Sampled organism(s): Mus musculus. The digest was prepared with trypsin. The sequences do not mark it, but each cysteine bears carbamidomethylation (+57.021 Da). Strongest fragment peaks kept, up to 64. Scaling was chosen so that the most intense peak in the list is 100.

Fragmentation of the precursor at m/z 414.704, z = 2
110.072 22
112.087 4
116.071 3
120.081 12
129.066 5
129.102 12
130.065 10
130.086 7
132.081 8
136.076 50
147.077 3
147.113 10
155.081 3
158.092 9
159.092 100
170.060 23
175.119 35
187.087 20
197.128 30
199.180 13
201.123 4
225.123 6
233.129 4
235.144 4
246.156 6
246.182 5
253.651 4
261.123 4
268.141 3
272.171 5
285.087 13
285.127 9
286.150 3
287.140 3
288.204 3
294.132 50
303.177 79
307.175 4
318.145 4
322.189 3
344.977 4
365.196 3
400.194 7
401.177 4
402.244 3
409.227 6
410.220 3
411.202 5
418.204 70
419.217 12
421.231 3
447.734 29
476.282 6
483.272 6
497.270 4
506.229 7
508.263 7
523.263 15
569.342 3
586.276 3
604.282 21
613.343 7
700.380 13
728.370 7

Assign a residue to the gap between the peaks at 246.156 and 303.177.
The separation is 57.021, consistent with glycine (G) at residue mass 57.021.

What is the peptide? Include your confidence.
(-17.03)-QLWDGAR
Probability: 99%
Could also be: none

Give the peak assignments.
175.119: y1
246.156: y2
303.177: y3
418.204: y4
604.282: y5
225.123: b2
411.202: b3
158.092: y1-NH3
286.150: y3-NH3
400.194: y4-H2O
401.177: y4-NH3
586.276: y5-H2O
294.132: y5-NH3^2+
197.128: a2
129.066: internal GA
112.087: immonium R-NH3
159.092: immonium W

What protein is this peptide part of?
Neuroplastin (Nptn, P97300), residues 77 to 83; the same sequence is also encoded elsewhere (other genes: 1).

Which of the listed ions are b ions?
b2 and b3.

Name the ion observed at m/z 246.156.
m/z 246.156, ion y2, the last 2 residues (AR), charge 1+.